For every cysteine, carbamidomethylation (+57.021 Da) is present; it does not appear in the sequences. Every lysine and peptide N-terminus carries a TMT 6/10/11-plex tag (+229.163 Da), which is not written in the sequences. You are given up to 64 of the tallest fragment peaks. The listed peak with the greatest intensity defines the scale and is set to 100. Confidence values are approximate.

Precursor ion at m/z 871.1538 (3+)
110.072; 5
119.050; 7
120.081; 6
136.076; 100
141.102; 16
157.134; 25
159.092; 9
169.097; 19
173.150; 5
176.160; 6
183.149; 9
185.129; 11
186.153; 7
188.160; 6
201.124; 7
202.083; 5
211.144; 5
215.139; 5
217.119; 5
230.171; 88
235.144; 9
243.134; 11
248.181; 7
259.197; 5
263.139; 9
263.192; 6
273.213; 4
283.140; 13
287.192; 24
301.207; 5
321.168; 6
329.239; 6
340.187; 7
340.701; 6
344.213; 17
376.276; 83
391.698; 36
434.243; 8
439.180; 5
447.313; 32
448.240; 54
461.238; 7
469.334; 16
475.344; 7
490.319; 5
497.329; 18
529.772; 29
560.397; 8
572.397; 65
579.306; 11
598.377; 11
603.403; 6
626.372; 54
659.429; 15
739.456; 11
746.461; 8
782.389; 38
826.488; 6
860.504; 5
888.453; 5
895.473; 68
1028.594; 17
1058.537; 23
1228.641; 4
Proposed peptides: {"NPPEDIYVAIEIPANSSPVK": "very strong, 99%"}
Elemental formula: C113[13C]8H193N25[15N]2O36; Monoisotopic mass: 2610.4311 Da; Precursor mass error: +3.3 ppm; Share of listed intensity explained: 50%; Backbone bonds with an ion: 12 of 19; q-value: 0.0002; Precursor neutral mass: 2610.440 Da; Order taken from the database: P2-D5, V8-A9, I10-I12, P13-A14
Annotated peaks: {"136.076": "imm(Y)", "230.171": "intact tag", "283.140": "internal PAN", "340.187": "internal EIP", "344.213": "b1+", "376.276": "y1+", "439.180": "internal PPED", "475.344": "y2+", "572.397": "y3+", "659.429": "y4+", "746.461": "y5+", "782.389": "b5+", "860.504": "y6+", "895.473": "b6+", "1028.594": "y8+", "1058.537": "b7+", "1228.641": "b9+"}

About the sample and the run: The peptides come from proteins digested with trypsin. Fragmentation was carried out by HCD, with Q Exactive HF as the instrument.